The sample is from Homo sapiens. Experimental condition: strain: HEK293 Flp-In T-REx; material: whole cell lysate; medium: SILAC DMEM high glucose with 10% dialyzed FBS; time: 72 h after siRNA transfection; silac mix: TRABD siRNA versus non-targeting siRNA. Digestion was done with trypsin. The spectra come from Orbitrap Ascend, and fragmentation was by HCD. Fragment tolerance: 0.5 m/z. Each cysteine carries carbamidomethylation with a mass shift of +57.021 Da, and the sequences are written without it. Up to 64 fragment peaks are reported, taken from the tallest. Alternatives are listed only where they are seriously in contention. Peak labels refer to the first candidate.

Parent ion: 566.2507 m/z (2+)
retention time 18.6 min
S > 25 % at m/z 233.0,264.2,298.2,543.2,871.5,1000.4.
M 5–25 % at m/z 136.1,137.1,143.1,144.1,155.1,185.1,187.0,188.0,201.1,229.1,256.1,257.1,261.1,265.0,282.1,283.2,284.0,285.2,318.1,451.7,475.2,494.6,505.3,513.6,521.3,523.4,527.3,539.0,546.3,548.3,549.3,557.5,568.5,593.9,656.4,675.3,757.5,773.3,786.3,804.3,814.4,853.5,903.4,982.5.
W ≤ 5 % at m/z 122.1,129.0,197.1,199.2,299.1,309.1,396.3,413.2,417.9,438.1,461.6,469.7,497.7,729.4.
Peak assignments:
ion	m/z
y1	185.1
a2	233.0
b2	261.1
y2	298.2
b3	318.1
y3-NH3	396.3
y3	413.2
y4	527.3
parent-H2O(2+)	557.5
y5	656.4
y6	757.5
y7	814.4
y8	871.5
y9-H2O	982.5
y9	1000.4
Ranking: {"MEGGTENDLR(+10.01)": "99%"}
Chemical formula: C37[13C]6H72N10[15N]4O19S; Precursor error: -2.9 ppm; Protein: Serrate RNA effector molecule homolog (SRRT, Q9BXP5); Taxon: Homo sapiens; Observed mass: 1130.487 Da; Residues whose order the peaks leave open: none